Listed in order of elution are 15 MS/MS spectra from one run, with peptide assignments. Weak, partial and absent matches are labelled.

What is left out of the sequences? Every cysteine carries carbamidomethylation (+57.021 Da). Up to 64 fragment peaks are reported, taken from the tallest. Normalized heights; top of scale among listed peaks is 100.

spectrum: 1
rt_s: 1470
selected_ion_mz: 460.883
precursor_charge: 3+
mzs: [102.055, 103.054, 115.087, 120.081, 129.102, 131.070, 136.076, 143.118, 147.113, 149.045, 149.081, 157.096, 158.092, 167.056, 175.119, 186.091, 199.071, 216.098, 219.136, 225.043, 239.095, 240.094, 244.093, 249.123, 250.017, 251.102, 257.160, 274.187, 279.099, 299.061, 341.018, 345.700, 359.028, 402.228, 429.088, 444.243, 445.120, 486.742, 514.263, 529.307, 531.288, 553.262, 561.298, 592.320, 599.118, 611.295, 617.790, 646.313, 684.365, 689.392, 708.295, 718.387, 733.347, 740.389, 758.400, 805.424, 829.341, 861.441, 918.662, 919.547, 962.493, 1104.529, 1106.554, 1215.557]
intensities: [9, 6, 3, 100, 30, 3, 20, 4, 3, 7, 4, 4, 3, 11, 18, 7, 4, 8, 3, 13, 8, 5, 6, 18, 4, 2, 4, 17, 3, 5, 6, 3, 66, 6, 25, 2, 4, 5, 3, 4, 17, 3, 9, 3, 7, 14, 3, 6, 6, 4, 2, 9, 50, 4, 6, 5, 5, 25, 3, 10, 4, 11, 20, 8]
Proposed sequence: FENEKSDQEVR (very strong)
Share of listed intensity explained: 45%
Peak labels: 175.119 [y1], 274.187 [y2], 531.288 [y4], 646.313 [y5], 733.347 [y6], 861.441 [y7], 1104.529 [y9], 158.092 [y1-NH3], 257.160 [y2-NH3], 514.263 [y4-NH3], 486.742 [y8-H2O 2+], 1215.557 [y10-H2O], 249.123 [a2], 216.098 [int. EN-CO], 244.093 [int. EN], 102.055 [E immonium], 120.081 [F immonium]

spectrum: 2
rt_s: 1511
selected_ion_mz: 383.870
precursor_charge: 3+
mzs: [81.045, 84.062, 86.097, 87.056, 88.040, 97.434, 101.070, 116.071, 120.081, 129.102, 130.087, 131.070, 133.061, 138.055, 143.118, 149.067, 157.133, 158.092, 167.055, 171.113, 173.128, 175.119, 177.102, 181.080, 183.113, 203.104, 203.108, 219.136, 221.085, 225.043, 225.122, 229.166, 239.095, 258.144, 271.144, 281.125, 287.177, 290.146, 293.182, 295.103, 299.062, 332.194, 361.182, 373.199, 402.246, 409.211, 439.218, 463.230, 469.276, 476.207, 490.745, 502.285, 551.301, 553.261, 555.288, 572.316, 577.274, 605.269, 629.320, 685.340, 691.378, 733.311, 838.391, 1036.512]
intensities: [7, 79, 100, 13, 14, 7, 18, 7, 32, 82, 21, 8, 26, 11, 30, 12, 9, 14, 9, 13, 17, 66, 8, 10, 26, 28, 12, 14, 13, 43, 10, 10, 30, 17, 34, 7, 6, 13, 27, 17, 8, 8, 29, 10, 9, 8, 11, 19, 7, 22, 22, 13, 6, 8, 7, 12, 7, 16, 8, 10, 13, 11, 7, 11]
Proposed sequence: unassigned

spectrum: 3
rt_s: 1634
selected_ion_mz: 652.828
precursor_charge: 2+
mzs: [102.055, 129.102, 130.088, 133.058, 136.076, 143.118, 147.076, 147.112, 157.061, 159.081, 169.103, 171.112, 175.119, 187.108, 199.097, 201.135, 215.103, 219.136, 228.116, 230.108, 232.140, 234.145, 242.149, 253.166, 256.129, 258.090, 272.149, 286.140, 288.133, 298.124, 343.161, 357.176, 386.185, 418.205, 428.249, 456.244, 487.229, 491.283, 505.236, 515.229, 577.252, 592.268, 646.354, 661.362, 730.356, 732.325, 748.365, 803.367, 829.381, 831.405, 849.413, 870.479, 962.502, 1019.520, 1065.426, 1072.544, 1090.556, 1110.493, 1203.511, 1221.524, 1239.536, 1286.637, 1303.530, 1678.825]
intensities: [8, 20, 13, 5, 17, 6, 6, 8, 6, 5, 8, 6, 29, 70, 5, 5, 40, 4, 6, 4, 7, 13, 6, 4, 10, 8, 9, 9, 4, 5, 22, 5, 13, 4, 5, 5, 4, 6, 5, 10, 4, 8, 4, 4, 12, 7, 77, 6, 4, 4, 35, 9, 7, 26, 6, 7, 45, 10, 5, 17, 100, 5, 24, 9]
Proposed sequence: SPTAVKESSENR (moderate)
Peak labels: 175.119 [y1], 418.205 [y3], 505.236 [y4], 592.268 [y5], 849.413 [y7], 1019.520 [y9], 286.140 [b3], 357.176 [b4], 456.244 [b5], 487.229 [y4-H2O], 428.249 [a5], 102.055 [E immonium]

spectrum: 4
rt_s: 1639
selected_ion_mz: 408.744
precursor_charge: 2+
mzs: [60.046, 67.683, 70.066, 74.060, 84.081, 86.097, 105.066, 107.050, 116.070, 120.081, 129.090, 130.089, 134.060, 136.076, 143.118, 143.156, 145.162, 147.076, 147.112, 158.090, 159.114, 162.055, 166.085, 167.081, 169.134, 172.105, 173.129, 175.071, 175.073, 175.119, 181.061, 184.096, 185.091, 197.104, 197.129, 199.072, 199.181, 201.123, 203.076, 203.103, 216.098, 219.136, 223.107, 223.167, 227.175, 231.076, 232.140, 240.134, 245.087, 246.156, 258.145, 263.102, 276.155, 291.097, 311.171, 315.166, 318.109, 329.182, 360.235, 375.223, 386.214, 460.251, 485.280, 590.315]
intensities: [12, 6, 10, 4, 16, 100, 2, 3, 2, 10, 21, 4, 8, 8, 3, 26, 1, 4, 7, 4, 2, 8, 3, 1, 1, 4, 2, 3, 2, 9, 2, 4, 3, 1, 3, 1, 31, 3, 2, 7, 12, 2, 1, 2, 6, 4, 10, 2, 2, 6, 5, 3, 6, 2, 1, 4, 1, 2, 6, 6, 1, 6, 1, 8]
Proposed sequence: LLSQVEK (weak)
Peak labels: 147.112 [y1], 276.155 [y2], 375.223 [y3], 590.315 [y5], 227.175 [b2], 258.145 [y2-H2O], 199.181 [a2], 311.171 [int. LSQ-H2O], 315.166 [int. SQV], 329.182 [int. LSQ], 84.081 [K-NH3 immonium], 86.097 [L/I immonium]

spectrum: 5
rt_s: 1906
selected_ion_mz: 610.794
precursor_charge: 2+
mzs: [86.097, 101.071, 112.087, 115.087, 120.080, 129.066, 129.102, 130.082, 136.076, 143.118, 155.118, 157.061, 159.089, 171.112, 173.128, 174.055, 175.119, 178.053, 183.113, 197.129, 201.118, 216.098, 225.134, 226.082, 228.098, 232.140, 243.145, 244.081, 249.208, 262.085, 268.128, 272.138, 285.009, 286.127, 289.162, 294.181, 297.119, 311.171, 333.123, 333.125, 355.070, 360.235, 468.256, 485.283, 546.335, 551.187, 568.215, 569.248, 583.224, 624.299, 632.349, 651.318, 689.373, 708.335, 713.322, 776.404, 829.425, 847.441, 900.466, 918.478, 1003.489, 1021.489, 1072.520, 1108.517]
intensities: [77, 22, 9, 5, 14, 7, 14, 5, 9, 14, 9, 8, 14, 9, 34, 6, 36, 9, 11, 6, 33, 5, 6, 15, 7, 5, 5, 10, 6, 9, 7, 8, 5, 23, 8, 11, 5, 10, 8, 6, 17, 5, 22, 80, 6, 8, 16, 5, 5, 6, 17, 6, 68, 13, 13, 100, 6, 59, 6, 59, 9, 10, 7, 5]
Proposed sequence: no reliable match

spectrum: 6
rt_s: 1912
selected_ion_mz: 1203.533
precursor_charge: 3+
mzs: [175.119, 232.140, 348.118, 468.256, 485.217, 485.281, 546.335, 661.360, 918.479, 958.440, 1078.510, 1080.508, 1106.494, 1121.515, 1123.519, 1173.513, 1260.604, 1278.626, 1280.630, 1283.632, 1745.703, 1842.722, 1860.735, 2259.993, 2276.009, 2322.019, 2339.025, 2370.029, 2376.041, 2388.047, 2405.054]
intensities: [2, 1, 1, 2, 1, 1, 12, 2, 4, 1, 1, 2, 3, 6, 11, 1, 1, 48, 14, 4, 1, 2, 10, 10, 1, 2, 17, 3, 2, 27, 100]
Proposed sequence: no peptide assigned

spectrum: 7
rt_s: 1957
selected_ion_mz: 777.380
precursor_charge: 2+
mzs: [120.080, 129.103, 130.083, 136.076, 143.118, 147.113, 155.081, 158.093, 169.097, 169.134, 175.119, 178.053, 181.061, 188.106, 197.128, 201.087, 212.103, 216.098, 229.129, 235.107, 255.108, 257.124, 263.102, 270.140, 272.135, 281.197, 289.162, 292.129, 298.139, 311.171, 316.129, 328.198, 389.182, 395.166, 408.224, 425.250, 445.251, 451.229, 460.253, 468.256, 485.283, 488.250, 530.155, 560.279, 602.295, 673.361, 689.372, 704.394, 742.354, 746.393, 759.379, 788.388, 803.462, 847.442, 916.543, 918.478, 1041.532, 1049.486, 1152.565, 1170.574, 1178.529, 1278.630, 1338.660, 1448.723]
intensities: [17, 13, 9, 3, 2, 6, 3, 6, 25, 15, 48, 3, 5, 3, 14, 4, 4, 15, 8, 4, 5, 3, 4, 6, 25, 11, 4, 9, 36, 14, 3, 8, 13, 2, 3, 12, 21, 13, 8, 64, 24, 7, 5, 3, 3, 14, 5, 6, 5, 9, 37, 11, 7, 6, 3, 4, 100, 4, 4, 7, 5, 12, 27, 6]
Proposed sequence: SQPAEPGVDLDGNVR (very strong)
Share of listed intensity explained: 38%
Peak labels: 175.119 [y1], 445.251 [y4], 560.279 [y5], 673.361 [y6], 788.388 [y7], 1041.532 [y10], 1170.574 [y11], 1338.660 [y13], 216.098 [b2], 158.093 [y1-NH3], 1152.565 [y11-H2O], 1448.723 [y14-H2O], 188.106 [a2], 298.139 [int. PAE]

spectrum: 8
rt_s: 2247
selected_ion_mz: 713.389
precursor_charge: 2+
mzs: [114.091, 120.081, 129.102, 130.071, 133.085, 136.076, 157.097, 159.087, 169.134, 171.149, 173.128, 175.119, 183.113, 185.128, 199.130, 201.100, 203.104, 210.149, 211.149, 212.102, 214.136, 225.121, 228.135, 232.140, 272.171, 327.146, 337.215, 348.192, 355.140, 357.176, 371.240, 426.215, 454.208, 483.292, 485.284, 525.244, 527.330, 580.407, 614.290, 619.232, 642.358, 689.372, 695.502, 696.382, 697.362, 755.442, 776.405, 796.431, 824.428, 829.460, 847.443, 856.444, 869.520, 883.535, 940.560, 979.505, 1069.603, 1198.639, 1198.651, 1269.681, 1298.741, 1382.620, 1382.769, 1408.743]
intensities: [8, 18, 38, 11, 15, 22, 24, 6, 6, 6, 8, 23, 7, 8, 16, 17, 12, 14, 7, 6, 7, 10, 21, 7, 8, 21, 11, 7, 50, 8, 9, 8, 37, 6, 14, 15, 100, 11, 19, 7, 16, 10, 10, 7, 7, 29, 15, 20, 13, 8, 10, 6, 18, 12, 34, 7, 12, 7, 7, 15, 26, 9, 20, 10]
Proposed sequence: GVAEIKNHPWFK (very weak)
Peak labels: 1069.603 [y8], 1198.639 [y9], 1269.681 [y10], 157.097 [b2], 228.135 [b3], 357.176 [b4], 348.192 [b7-NH3 2+], 129.102 [a2], 120.081 [F immonium]

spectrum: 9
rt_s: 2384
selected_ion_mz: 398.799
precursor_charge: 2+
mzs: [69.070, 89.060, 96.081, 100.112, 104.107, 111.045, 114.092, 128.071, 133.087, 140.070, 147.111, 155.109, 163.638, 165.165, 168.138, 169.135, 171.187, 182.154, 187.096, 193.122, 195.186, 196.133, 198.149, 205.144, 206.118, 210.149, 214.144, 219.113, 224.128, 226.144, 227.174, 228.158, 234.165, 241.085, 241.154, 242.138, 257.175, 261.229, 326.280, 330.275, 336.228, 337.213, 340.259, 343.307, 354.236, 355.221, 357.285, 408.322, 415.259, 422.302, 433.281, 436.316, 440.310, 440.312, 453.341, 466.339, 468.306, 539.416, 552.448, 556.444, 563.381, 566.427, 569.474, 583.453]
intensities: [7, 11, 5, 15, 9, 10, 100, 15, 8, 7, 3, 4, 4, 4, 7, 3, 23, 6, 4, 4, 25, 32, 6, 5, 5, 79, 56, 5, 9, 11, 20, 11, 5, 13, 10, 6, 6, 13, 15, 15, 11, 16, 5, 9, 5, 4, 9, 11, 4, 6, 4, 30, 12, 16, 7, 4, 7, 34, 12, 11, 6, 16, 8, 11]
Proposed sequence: no confident match

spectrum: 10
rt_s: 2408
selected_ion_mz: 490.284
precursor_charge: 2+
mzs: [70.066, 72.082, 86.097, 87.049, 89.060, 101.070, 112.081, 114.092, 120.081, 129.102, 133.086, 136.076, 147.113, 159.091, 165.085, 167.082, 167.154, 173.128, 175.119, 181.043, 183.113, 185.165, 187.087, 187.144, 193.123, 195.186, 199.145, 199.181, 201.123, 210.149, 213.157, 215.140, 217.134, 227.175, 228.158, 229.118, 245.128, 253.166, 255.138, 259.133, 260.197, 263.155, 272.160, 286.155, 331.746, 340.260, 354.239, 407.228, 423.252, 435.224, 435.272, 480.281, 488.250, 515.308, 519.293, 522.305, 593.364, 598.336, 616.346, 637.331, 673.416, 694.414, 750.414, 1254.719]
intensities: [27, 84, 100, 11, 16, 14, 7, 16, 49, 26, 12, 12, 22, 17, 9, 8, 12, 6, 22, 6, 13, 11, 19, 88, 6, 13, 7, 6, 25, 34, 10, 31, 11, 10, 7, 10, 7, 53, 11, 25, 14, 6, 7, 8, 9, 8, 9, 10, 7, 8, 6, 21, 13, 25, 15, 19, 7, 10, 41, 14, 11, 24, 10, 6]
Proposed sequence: VWTIGYIK (strong)
Share of listed intensity explained: 29%
Peak labels: 147.113 [y1], 260.197 [y2], 480.281 [y4], 593.364 [y5], 694.414 [y6], 286.155 [b2], 129.102 [y1-H2O], 272.160 [int. TIG], 435.224 [int. TIGY], 72.082 [V immonium], 86.097 [L/I immonium], 136.076 [Y immonium], 159.091 [W immonium]
Likely co-fragmented peptide: EVLDSFLR (2+, m/z 489.77): 175.119 [y1], 229.118 [b2], 435.272 [y3], 522.305 [y4], 637.331 [y5], 750.414 [y6]

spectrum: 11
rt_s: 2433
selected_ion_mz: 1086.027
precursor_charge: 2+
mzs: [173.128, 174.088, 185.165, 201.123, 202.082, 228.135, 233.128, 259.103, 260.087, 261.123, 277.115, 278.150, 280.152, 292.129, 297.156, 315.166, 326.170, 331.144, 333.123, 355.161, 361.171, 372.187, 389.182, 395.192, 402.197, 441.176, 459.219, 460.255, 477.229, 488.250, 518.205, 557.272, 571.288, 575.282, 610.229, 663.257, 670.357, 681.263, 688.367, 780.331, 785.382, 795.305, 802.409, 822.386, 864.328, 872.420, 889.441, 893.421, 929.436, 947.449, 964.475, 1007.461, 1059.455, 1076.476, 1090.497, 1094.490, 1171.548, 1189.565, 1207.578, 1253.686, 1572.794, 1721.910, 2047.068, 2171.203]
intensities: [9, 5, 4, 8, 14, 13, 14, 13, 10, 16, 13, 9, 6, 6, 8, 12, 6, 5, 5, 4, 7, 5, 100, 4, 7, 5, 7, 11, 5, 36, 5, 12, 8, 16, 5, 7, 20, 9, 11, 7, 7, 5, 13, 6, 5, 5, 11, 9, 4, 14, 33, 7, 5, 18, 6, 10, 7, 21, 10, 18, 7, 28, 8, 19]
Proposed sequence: no reliable match

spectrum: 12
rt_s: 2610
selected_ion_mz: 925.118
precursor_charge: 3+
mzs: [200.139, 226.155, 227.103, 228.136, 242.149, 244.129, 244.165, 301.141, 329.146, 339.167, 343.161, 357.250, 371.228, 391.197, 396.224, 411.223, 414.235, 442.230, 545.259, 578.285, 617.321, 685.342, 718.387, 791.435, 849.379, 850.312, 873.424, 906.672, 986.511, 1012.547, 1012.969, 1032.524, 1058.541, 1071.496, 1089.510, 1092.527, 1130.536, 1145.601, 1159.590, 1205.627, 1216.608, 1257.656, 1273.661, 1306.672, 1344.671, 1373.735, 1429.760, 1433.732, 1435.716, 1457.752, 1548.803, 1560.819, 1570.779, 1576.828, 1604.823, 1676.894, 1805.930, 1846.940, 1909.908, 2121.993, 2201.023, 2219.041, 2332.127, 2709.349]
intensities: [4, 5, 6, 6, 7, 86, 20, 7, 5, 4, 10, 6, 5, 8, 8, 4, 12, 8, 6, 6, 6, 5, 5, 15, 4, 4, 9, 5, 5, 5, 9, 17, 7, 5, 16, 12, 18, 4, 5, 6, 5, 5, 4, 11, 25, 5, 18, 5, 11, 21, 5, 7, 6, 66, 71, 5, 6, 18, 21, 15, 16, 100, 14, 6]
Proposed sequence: GGLDVLPPDASSTLFVDGLPEDCSRR (strong)
Share of listed intensity explained: 29%
Peak labels: 578.285 [y4], 1089.510 [y9], 545.259 [y9 2+], 1909.908 [y17], 1012.969 [y18 2+], 2121.993 [y19], 2219.041 [y20], 2332.127 [y21], 228.136 [b3], 343.161 [b4], 442.230 [b5], 1071.496 [y9-H2O], 2201.023 [y20-H2O], 200.139 [a3], 414.235 [a5]

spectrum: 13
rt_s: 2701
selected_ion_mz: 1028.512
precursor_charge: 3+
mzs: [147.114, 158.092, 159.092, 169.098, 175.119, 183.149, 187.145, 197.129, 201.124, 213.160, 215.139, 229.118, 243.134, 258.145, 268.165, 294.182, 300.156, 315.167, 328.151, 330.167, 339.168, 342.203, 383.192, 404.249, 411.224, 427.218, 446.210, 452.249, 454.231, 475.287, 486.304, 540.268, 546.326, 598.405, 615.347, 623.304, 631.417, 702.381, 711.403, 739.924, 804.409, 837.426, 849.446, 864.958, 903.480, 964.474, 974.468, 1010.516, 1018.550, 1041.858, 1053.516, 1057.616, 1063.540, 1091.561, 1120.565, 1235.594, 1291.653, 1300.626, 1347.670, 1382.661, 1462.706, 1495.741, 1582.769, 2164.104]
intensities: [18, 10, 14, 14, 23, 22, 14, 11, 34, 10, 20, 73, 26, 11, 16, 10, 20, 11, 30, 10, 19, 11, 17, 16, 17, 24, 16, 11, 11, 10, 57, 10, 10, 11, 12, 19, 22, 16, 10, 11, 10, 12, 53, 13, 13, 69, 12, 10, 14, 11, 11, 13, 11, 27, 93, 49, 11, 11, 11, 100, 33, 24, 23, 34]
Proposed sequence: unassigned
A peptide near this m/z would explain some peaks: DLAGSNPLEGVVGSNPLGDAQSTVEEAASGIK (3+, m/z 1028.18): 147.114 [y1], 229.118 [b2], 300.156 [b3], 404.249 [y4], 475.287 [y5], 546.326 [y6], 804.409 [y8], 903.480 [y9], 1053.516 [b11], 1091.561 [y11], 1462.706 [y15]

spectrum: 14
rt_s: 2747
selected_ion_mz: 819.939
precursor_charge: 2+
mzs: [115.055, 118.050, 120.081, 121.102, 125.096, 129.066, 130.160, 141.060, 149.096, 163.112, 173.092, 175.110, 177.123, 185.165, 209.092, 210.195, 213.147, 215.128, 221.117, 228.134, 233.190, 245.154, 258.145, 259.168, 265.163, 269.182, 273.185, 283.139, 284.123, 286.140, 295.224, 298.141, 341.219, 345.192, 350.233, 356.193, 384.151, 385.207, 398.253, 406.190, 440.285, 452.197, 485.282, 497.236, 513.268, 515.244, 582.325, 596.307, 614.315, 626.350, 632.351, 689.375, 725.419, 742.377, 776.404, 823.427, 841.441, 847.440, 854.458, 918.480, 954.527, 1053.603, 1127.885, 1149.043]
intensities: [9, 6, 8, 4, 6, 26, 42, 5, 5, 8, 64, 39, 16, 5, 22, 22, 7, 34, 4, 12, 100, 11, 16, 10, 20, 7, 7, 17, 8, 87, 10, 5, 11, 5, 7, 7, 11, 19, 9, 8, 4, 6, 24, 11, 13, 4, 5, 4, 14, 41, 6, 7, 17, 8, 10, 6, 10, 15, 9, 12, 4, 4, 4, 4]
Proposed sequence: no confident match

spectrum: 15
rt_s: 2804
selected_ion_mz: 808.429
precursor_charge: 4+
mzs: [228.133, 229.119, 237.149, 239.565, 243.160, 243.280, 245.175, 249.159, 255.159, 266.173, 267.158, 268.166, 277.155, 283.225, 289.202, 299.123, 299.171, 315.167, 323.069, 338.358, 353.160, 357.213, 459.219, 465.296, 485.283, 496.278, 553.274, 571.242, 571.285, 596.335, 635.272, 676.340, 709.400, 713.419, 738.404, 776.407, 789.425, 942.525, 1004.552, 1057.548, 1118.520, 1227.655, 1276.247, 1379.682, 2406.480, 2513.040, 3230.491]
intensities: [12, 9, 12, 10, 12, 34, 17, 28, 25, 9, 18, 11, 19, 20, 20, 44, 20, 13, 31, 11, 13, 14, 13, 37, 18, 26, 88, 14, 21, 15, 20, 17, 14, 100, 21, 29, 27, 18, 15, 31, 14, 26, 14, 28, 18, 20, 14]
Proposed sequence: unknown

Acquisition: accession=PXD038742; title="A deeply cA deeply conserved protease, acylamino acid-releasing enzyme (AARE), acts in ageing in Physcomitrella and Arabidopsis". The study examines the role of acylamino acid-releasing enzymes (AARE), proteases acting on oxidized proteins, in plant ageing in the moss Physcomitrella and in Arabidopsis. Proteomics here covers immunoprecipitations of Citrine-tagged PpAARE isoforms from Physcomitrella protonema to identify the tagged protein and its interaction partners, including other AARE isoforms. Digestion of the proteins employed trypsin. Instrument for these spectra: Q Exactive.